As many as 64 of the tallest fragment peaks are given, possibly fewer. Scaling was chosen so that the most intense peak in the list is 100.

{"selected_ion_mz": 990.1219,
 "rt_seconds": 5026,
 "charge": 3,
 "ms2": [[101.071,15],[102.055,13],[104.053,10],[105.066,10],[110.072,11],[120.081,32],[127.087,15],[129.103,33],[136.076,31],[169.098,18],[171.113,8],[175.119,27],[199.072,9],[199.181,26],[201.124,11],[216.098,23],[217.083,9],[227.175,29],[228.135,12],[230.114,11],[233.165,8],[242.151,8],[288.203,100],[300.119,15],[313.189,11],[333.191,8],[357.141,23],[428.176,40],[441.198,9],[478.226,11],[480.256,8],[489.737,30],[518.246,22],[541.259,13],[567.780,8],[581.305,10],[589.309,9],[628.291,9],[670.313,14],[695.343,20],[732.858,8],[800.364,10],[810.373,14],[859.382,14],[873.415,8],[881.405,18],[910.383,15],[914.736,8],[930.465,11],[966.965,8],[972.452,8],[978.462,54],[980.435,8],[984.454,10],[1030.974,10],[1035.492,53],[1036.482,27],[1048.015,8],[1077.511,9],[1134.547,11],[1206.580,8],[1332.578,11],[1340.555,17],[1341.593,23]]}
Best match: ILMFSTDRELQ[Deamidated]EYAAEDHNDWDIR, probability 0.60 / ILMFSTDRELQEYAAEDHNDWDIR picked at isotope +1, probability 0.15 / something unlisted, probability 0.25
Observed mass: 2967.344 Da
Annotated peaks (best match):
175.119 y1+
288.203 y2+
589.309 y4+
478.226 y7++
1341.593 y11+
914.736 y22+++
227.175 b2+
732.858 b12++
800.364 y6-H2O+
1332.578 b22-NH3++
199.181 a2+
984.454 p-NH3+++
102.055 Imm-E
104.053 Imm-M
110.072 Imm-H
120.081 Imm-F
136.076 Imm-Y

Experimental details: Derived from Marchantia polymorpha. Cleavage enzyme: trypsin. Data were collected with HCD fragmentation on Q Exactive.